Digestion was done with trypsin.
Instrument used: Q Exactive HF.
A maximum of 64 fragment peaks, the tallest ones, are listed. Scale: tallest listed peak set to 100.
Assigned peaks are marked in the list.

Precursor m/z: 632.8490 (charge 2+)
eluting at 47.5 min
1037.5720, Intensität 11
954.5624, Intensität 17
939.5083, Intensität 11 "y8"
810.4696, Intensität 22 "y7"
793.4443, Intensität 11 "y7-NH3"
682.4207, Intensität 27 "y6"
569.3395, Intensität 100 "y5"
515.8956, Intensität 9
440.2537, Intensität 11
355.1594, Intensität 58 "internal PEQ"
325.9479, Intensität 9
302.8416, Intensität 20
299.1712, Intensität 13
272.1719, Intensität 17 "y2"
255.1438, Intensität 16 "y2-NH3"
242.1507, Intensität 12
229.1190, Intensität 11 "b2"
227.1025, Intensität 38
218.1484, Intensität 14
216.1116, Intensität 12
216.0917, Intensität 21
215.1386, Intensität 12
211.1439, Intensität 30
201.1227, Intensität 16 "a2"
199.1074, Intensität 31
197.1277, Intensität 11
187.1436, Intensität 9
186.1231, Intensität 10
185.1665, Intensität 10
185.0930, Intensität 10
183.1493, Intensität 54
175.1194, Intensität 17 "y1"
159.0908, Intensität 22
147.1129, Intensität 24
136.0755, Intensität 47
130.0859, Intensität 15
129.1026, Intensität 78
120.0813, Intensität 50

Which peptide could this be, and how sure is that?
{"IDPEQIPSIPR": "99%"}

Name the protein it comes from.
Uncharacterized protein C4.03c (IFM46972_09638, A0A8H3XMG4, Aspergillus udagawae), residues 206 to 216 (other genes whose proteins hold it: 7).

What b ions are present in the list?
b2.

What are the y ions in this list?
y1, y2, y5, y6, y7 and y8.